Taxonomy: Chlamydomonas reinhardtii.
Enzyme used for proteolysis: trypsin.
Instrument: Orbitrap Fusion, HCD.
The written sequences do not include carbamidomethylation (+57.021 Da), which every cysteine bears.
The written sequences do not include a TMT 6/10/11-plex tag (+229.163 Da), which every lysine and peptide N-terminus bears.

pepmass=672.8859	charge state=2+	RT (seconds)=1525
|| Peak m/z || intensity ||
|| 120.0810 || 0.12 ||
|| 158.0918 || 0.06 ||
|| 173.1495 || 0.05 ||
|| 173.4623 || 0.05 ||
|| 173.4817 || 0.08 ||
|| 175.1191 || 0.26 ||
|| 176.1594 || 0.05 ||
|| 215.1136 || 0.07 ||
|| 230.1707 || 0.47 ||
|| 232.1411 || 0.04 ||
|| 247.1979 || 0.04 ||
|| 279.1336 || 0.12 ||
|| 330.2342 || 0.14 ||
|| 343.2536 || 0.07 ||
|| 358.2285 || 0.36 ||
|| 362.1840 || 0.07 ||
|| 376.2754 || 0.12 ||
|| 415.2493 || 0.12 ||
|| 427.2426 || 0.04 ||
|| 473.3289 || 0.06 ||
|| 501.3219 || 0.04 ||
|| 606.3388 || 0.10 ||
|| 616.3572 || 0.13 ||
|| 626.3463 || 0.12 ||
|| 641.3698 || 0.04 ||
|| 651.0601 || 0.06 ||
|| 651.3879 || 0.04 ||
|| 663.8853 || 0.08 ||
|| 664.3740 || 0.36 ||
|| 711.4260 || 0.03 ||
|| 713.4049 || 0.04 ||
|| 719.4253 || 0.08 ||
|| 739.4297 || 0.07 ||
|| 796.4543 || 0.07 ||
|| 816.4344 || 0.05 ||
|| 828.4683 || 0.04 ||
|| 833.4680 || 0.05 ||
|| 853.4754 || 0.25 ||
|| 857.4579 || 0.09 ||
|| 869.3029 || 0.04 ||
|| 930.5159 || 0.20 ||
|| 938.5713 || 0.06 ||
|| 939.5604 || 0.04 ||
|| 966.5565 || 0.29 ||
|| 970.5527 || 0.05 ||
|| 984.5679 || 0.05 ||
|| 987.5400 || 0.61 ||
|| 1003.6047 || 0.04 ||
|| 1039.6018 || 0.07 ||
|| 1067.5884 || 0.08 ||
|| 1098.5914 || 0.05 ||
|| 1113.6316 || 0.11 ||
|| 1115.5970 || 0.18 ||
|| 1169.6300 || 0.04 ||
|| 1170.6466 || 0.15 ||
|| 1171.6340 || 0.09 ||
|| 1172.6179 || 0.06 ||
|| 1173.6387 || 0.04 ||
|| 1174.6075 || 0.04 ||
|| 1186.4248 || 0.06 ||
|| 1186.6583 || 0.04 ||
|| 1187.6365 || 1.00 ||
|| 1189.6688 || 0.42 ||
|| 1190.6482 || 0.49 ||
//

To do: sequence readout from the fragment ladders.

Precursor: m/z 672.8859; charge: 2+; neutral mass: 1343.757 Da.

Series: y; read from: C-terminus; start: water plus a proton (19.018):
y1 175.1191: +156.1013 = R
y2 232.1411: +57.0220 = G
y? 606.3388: +374.1977 = an open gap
y? 719.4253: +113.0865 = L/I
y? 833.4680: +114.0427 = N
y? 930.5159: +97.0479 = P
y? 987.5400: +57.0241 = G
Step from the last y ion to MH+: 357.22 = Q with the terminal +229.16

Series: b; read from: N-terminus; start: a proton (1.007):
b1 358.2285: +357.2212 = Q with the terminal +229.16
b2 415.2493: +57.0208 = G
b4 626.3463: +211.0970 = tentatively N + P, order unknown
b5 739.4297: +113.0834 = L/I
b6 796.4543: +57.0246 = G
b7 853.4754: +57.0211 = G
b8 966.5565: +113.0811 = L/I
b9 1113.6316: +147.0751 = F
b10 1170.6466: +57.0150 = G
MH+ less water exceeds the last b ion by 156.11, corresponding to R

The match is QGPNLGGLFGR (calculated mass 1343.751 Da). These steps cannot tell L from I.

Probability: 0.99
Ion assignments: Imm-F = 120.0810; y1-NH3 = 158.0918; y1 = 175.1191; y2-NH3 = 215.1136; intact tag = 230.1707; y2 = 232.1411; a1 = 330.2342; b1 = 358.2285; y3-NH3 = 362.1840; b2 = 415.2493; y6 = 606.3388; b4 = 626.3463; prec-H2O 2+ = 663.8853; prec-NH3 2+ = 664.3740; y7 = 719.4253; b5 = 739.4297; b6 = 796.4543; y8-NH3 = 816.4344; y8 = 833.4680; b7 = 853.4754; y9 = 930.5159; b8 = 966.5565; y10 = 987.5400; b9 = 1113.6316; b10 = 1170.6466